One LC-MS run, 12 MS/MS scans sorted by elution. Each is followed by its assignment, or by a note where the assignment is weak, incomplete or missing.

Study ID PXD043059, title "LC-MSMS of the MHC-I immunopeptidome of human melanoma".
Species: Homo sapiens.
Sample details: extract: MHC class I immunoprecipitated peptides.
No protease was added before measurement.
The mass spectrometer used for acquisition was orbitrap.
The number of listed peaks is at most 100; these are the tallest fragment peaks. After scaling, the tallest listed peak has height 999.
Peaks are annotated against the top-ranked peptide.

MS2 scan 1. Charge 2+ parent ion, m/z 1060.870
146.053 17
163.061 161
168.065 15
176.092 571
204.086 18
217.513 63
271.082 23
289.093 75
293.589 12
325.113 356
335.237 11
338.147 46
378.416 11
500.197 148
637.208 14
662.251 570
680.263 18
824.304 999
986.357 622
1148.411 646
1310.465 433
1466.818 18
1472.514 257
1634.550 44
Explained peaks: -
Putative peptide: unknown

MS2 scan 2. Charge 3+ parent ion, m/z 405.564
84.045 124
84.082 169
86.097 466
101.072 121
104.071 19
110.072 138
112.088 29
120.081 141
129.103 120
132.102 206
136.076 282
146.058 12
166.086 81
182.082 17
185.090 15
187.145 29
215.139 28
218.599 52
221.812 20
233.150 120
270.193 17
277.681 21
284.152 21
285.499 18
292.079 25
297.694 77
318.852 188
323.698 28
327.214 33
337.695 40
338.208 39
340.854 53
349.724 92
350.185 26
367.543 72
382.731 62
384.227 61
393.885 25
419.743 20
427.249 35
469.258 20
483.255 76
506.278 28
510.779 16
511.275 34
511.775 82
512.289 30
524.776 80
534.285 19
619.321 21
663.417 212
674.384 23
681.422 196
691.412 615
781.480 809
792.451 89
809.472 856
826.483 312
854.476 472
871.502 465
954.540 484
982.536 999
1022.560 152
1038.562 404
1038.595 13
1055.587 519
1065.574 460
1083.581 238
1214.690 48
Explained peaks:
- immonium Q-NH3, 84.045
- immonium L/I, 86.097
- immonium Q, 101.072
- immonium H, 110.072
- immonium R-NH3, 112.088
- y1, 132.102
- immonium Y, 136.076
- y2-H2O, 215.139
- y2, 233.150
- b2, 270.193
- b4++, 277.681
- b5-NH3++, 337.695
- b7-NH3++, 483.255
- a5, 663.417
- b5-NH3, 674.384
- b5, 691.412
- a6, 826.483
- b6, 854.476
- a7, 954.540
- b7, 982.536
- a8, 1055.587
- b8-H2O, 1065.574
- b8, 1083.581
Putative peptide: RLRQHYQTI
Assignment confidence: 0.95
Competing matches: none in contention
Taxon: Homo sapiens

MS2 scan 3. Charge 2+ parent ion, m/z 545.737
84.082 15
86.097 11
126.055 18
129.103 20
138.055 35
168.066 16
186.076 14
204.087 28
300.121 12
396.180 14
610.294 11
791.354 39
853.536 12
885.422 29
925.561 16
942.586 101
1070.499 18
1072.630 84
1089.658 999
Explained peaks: -
Putative peptide: no reliable match

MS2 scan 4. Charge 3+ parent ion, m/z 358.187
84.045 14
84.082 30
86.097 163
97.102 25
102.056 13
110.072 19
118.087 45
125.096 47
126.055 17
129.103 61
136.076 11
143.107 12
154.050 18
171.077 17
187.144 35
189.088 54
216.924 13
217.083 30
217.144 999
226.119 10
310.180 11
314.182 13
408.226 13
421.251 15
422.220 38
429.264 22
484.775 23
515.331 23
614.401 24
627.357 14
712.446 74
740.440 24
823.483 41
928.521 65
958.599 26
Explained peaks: -
Putative peptide: unknown

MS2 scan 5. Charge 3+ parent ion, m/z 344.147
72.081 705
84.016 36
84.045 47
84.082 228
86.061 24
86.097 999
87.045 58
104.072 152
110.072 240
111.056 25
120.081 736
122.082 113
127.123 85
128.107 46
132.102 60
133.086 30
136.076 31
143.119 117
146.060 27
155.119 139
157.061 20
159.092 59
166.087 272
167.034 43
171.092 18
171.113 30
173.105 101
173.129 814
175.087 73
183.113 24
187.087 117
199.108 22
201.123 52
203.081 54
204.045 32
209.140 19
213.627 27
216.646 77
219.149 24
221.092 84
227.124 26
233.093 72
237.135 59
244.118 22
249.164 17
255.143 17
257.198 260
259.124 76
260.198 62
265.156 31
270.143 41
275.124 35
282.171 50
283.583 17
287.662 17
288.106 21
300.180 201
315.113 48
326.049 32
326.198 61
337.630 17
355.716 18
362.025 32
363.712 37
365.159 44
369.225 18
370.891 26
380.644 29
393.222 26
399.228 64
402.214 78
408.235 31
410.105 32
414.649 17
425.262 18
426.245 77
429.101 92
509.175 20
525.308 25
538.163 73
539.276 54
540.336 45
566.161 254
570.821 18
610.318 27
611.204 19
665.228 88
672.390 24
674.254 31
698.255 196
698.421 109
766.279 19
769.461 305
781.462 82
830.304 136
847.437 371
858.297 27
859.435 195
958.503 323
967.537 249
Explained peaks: -
Putative peptide: no reliable match

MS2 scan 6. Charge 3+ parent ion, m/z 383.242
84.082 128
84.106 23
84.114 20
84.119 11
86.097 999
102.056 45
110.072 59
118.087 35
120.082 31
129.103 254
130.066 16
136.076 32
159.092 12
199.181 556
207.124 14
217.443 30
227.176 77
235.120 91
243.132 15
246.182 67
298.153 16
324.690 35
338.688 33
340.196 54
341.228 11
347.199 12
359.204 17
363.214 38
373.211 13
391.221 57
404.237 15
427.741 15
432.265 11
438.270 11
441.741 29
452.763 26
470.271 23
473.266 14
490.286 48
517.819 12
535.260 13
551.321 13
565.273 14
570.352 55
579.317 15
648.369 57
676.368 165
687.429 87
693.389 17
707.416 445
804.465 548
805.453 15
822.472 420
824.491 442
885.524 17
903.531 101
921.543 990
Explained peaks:
- immonium K-NH3, 84.082
- immonium L/I, 86.097
- immonium H, 110.072
- y1, 118.087
- immonium W, 159.092
- a2, 199.181
- internal-PH-CO, 207.124
- b2, 227.176
- internal-PH, 235.120
- y2, 246.182
- internal-PHR, 391.221
- y6-NH3++, 404.237
- y3, 432.265
- y7-NH3++, 452.763
- internal-PHRV, 490.286
- y8++, 517.819
- internal-RVWK, 570.352
- internal-HRVW, 579.317
- internal-PHRVW, 676.368
- y5, 687.429
- internal-PHRVWK, 804.465
- y6, 824.491
- y7, 921.543
Putative peptide: LLPHRVWKV
Assignment confidence: 0.98
Competing matches: none in contention
Taxon: Homo sapiens

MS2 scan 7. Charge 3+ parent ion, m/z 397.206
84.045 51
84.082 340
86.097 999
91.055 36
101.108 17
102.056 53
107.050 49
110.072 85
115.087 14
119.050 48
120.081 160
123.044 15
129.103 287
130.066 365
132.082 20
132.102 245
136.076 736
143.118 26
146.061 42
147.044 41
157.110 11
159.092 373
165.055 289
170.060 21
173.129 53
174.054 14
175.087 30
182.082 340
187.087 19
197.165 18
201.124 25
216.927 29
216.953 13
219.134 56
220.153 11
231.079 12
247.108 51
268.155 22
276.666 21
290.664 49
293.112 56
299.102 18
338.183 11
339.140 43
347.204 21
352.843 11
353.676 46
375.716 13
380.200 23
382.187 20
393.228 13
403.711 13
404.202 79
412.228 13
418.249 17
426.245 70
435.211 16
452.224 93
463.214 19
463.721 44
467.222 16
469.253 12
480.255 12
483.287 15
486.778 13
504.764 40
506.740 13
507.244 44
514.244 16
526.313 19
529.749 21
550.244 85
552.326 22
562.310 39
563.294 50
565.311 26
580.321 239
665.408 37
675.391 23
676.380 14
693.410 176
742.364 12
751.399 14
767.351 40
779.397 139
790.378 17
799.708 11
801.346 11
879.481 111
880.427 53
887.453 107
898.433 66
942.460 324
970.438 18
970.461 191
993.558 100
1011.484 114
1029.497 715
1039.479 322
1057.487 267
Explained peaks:
- immonium E-H2O, 84.045
- immonium K-NH3, 84.082
- immonium L/I, 86.097
- a1, 101.108
- immonium E, 102.056
- immonium H, 110.072
- immonium Y, 136.076
- immonium W, 159.092
- y1, 182.082
- b5++, 290.664
- y2-H2O, 293.112
- internal-SHI, 338.183
- internal-NSH, 339.140
- b6++, 347.204
- internal-LNSH, 452.224
- b8++, 504.764
- a5, 552.326
- b5-H2O, 562.310
- b5-NH3, 563.294
- b5, 580.321
- a6, 665.408
- b6-H2O, 675.391
- b6-NH3, 676.380
- b6, 693.410
- b7, 879.481
Putative peptide: KLNSHIWEY
Assignment confidence: 0.85
Competing matches: other (0.15)
Taxon: Homo sapiens

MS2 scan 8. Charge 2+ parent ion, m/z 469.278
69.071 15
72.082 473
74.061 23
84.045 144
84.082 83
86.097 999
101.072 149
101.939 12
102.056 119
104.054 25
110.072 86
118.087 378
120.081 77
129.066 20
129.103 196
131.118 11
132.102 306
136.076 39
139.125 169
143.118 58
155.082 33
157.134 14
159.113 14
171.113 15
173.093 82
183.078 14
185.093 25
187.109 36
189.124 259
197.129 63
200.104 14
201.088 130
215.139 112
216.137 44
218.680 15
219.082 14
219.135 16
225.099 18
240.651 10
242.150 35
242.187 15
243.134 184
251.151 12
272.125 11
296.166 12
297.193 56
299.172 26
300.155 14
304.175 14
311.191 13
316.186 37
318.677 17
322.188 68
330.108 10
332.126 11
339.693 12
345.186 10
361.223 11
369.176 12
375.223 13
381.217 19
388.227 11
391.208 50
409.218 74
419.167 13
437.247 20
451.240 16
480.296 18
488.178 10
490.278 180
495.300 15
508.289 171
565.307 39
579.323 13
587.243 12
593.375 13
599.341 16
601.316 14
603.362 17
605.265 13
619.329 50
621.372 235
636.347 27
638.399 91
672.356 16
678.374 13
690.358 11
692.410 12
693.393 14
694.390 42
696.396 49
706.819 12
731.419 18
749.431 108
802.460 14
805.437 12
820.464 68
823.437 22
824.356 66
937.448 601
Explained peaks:
- immonium V, 72.082
- immonium Q-NH3, 84.045
- immonium L/I, 86.097
- immonium Q, 101.072
- immonium H, 110.072
- y1, 118.087
- a2, 157.134
- internal-SV-CO, 159.113
- y2-H2O, 171.113
- internal-SV, 187.109
- y2, 189.124
- internal-QA, 200.104
- internal-HS, 225.099
- internal-LQ, 242.150
- internal-LH, 251.151
- y3-H2O, 299.172
- y3-NH3, 300.155
- b3-H2O, 304.175
- b6++, 311.191
- b3, 322.188
- b7++, 375.223
- b4-H2O, 391.208
- b4, 409.218
- a5, 480.296
- b5-H2O, 490.278
- b5, 508.289
- a6, 593.375
- y6-NH3, 599.341
- b6-H2O, 603.362
- b6, 621.372
- b7-H2O, 731.419
- b7, 749.431
- b8-H2O, 802.460
- b8, 820.464
Putative peptide: ALHSVLQAV
Assignment confidence: 0.95
Competing matches: none in contention
Taxon: Homo sapiens

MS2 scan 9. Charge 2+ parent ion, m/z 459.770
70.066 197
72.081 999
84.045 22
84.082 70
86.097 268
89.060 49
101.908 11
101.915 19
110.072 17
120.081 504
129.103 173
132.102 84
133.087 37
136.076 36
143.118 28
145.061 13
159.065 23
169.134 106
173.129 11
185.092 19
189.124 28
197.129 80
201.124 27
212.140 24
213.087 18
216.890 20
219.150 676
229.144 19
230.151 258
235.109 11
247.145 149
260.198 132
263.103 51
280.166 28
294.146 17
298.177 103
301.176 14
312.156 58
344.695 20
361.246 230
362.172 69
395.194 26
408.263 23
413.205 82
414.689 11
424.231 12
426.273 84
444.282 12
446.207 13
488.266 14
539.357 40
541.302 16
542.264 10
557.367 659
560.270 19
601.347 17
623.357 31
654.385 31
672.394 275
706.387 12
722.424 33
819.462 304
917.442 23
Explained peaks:
- immonium P, 70.066
- immonium V, 72.081
- immonium K-NH3, 84.082
- immonium L/I, 86.097
- immonium F, 120.081
- y1, 132.102
- internal-PV-CO, 169.134
- internal-VT-CO, 173.129
- internal-DP-CO, 185.092
- internal-PV, 197.129
- internal-VT, 201.124
- internal-TK-H2O, 212.140
- internal-DP, 213.087
- a2, 219.150
- internal-TK, 230.151
- internal-FD-CO, 235.109
- b2, 247.145
- y2, 260.198
- internal-FD, 263.103
- internal-PVT-H2O, 280.166
- internal-PVT, 298.177
- internal-DPV, 312.156
- y3, 361.246
- b3, 362.172
- internal-DPVT, 413.205
- internal-PVTK, 426.273
- y5-H2O, 539.357
- y5, 557.367
- y6-H2O, 654.385
- y6, 672.394
- y7, 819.462
Putative peptide: VFDPVTKL
Assignment confidence: 0.95
Competing matches: none in contention
Taxon: Homo sapiens

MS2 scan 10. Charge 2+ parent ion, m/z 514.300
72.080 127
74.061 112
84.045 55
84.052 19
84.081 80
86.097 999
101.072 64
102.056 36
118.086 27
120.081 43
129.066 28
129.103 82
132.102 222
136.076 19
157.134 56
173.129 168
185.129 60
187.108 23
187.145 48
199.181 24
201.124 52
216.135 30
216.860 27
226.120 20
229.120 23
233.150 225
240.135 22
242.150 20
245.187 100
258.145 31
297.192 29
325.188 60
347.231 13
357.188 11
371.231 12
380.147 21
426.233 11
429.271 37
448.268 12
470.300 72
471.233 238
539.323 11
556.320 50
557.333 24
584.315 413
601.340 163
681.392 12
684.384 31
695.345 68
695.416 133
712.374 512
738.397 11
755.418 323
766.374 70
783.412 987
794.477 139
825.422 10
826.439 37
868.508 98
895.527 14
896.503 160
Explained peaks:
- immonium E-H2O, 84.045
- immonium L/I, 86.097
- immonium Q, 101.072
- immonium E, 102.056
- y1, 132.102
- internal-AL-CO, 157.134
- internal-AL, 185.129
- internal-LQ, 242.150
- y2, 245.187
- b3, 357.188
- b4, 471.233
- a5, 556.320
- b5, 584.315
- a6, 684.384
- b6-NH3, 695.345
- b6, 712.374
- a7, 755.418
- b7, 783.412
- a8, 868.508
- b8, 896.503
Putative peptide: REANLQALI
Assignment confidence: 0.95
Competing matches: none in contention

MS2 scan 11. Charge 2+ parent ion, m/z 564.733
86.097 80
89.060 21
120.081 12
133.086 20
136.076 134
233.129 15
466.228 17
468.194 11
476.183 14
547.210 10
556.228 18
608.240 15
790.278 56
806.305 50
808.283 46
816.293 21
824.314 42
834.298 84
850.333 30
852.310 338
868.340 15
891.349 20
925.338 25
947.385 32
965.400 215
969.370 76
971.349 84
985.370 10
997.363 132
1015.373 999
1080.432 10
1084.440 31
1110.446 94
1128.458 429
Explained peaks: -
Putative peptide: none found

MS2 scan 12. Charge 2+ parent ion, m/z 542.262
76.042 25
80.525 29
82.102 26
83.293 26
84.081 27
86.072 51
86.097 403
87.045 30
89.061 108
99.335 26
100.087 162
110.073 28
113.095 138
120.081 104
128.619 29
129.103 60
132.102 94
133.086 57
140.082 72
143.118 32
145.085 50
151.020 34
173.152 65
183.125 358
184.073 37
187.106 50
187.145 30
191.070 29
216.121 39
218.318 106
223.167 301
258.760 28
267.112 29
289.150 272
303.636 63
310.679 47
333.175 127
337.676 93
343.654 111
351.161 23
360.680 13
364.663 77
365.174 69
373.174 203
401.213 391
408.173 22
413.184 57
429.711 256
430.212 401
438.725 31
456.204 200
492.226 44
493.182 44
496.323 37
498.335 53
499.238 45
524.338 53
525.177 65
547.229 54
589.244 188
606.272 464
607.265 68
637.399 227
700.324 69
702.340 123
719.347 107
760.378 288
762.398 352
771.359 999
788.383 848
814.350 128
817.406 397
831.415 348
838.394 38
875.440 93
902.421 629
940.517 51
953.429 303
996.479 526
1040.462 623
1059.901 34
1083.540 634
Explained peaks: -
Putative peptide: no reliable match